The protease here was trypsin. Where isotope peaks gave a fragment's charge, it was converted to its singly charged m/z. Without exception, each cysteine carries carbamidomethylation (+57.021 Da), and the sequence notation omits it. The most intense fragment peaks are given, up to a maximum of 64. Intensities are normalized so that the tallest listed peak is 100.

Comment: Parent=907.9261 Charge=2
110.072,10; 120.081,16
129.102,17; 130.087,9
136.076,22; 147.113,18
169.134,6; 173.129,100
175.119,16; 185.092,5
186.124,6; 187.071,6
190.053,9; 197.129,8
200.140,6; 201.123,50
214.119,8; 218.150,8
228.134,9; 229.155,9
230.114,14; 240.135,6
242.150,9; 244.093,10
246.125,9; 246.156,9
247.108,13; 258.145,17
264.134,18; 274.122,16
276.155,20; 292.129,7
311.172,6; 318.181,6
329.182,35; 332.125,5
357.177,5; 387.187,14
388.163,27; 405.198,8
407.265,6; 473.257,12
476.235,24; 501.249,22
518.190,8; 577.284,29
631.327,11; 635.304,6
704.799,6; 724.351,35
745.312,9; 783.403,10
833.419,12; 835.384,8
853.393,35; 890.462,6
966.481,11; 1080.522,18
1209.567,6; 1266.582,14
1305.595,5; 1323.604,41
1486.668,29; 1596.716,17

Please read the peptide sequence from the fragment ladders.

Precursor m/z 907.9261, charge 2+, neutral mass 1813.838 Da.

Here is the y series, read from the C-terminus and starting from water plus a proton (19.018):
y1 147.113: +128.095 = K
y2 276.155: +129.042 = E
y3 405.198: +129.043 = E
y4 476.235: +71.037 = A
y5 577.284: +101.049 = T
y6 724.351: +147.067 = F
y7 853.393: +129.042 = E
y8 966.481: +113.088 = L/I
y9 1080.522: +114.041 = N
y10 1209.567: +129.045 = E
y11 1266.582: +57.015 = G
y12 1323.604: +57.022 = G
y13 1486.668: +163.064 = Y
How far from the last y ion to MH+? 328.18 = an open gap

Take a proton (1.007) as the start and read the b series from the N-terminus:
b2 201.123: +200.116 = a gap that fits L/I + S, or T + V (order open)
b3 329.182: +128.059 = Q

Combined: [gap 200.116]QYGGENLEFTAEEK. These steps give only the mass of each gap. Each L may be isoleucine.

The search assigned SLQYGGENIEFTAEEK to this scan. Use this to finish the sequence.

200.116 = SL (calculated 200.116)
Whole peptide: calculated 1813.837 Da, measured 1813.838.

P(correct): 0.99
Peaks accounted for:
F immonium 120.081
y1-H2O 129.102
y1-NH3 130.087
Y immonium 136.076
y1 147.113
a2 173.129
int. GE 187.071
int. NI-CO 200.140
b2 201.123
int. NI 228.134
int. LQ 242.150
int. EN 244.093
y2-H2O 258.145
int. QY-CO 264.134
y2 276.155
int. QY 292.129
b3-H2O 311.172
b3 329.182
int. ENI 357.177
y3-H2O 387.187
y3 405.198
y4 476.235
y5 577.284
y6 724.351
y7-H2O 835.384
y7 853.393
y8 966.481
y9 1080.522
y10 1209.567
y11 1266.582
y12-H2O 1305.595
y12 1323.604
y13 1486.668
y14-H2O 1596.716